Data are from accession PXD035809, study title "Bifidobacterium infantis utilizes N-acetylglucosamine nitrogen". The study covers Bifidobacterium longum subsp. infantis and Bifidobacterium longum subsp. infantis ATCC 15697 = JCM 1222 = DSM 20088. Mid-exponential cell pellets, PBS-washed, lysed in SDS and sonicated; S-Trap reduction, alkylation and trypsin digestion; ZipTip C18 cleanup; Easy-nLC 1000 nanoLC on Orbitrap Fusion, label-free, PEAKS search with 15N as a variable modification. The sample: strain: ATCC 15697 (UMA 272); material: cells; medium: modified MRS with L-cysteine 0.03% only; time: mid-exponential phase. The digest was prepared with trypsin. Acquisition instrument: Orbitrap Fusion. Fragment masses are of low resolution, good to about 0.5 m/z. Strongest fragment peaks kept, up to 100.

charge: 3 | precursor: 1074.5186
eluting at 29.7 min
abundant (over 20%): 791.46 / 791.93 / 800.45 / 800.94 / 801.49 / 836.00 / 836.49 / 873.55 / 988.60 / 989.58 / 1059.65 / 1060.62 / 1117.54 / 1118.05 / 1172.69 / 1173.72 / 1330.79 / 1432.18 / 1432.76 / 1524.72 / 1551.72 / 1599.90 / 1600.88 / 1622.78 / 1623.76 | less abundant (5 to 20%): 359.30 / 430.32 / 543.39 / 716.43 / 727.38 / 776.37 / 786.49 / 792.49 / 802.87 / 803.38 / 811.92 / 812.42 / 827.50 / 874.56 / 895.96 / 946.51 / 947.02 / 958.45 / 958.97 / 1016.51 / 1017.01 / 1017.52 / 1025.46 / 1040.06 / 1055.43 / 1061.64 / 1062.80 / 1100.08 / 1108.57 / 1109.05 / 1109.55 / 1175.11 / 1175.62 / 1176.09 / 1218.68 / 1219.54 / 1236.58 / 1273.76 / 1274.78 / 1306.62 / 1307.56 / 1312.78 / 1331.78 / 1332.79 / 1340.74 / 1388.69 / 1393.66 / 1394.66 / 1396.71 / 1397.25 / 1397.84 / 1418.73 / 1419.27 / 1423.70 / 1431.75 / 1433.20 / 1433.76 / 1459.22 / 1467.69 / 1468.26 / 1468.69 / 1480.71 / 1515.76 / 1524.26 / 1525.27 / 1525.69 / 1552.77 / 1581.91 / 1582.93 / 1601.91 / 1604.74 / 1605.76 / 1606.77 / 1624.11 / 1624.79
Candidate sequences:
#1 EEKPVEETSNYSSAAPATGTLADSDQLAALR | 99%
Theoretical neutral mass: 3220.5372 Da
Mass error: -1.0 ppm
Explained intensity: 65%
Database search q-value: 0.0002
From protein: Small ribosomal subunit protein bS1 (Blon_1754, B7GSZ9)
Observed mass: 3220.534 Da
Order taken from the database: E1-N10, P16-A17, D25-Q26
Annotation:
* 800.45 = y16++
* 1622.78 = b15
* 988.60 = y9
* 1059.65 = y10
* 1599.90 = y16
* 1623.76 = b15 isotope
* 1600.88 = y16 isotope
* 1060.62 = y10 isotope
* 989.58 = y9 isotope
* 1330.79 = y13
* 1432.18 = b28++
* 873.55 = y8
* 836.00 = y17++
* 1172.69 = y11
* 1117.54 = b22++
* 1173.72 = y11 isotope
* 1551.72 = b14
* 1604.74 = b15-H2O
* 1331.78 = y13 isotope
* 786.49 = y7
* 811.92 = b15++
* 1552.77 = b14 isotope
* 1581.91 = y16-H2O
* 1025.46 = b20++
* 1396.71 = b27++
* 359.30 = y3
* 1108.57 = b22-H2O++
* 1431.75 = y14
* 1273.76 = y12
* 1605.76 = b15-H2O isotope
* 1582.93 = y16-H2O isotope
* 1306.62 = b11
* 958.45 = y20++
* 1175.11 = b23++
* 1016.51 = b20-H2O++
* 874.56 = y8 isotope
* 1218.68 = b24++
* 1524.26 = b30++
* 430.32 = y4
* 1467.69 = b29++
* 895.96 = b17++
* 1274.78 = y12 isotope
* 543.39 = y5
* 1040.06 = y21++
* 1312.78 = y13-H2O
* 1307.56 = b11 isotope
* 716.43 = y14++
* 1393.66 = b12
* 776.37 = b14++
* 946.51 = b18++
* 1480.71 = b13
* 1394.66 = b12 isotope